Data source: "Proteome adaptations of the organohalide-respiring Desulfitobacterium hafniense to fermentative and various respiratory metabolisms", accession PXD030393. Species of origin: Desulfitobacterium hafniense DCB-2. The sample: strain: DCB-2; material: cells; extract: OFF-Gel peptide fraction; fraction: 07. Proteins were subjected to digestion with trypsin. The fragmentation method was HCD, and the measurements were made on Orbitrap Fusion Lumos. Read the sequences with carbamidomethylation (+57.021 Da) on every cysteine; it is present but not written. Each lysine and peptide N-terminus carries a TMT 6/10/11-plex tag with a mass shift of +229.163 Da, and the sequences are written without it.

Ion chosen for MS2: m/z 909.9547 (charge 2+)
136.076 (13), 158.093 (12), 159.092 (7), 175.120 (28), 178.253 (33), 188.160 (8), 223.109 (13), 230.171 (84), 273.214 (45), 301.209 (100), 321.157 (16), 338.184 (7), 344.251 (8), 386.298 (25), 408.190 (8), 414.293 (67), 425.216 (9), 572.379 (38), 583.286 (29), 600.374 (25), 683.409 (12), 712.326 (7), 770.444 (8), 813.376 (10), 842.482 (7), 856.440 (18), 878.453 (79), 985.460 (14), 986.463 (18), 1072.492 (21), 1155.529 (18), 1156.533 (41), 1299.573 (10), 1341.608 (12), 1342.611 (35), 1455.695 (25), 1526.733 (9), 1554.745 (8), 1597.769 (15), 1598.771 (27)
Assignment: ALWM[Oxidation]SATTEGTSYR - 0.99
Chemical formula: C76[13C]4H124N19[15N]O26S
Calculated mass: 1817.8821 Da
Error: +7.0 ppm
Matched intensity: 63%
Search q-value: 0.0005
Observed mass: 1817.895 Da
Order not fixed by the main ion series: A6-T7, G10-T11
Fragment annotation:
136.076  immonium Y
158.093  y1-NH3
159.092  immonium W
175.120  y1
230.171  cleaved tag
273.214  a1
301.209  b1
321.157  y2-NH3
338.184  y2
386.298  a2
408.190  y3-NH3
414.293  b2
425.216  y3
572.379  a3
583.286  y5
600.374  b3
683.409  b4-CH4SO
712.326  y6
770.444  b5-CH4SO
813.376  y7
985.460  y9
1072.492  y10
1155.529  y11-CH4SO
1341.608  y12-CH4SO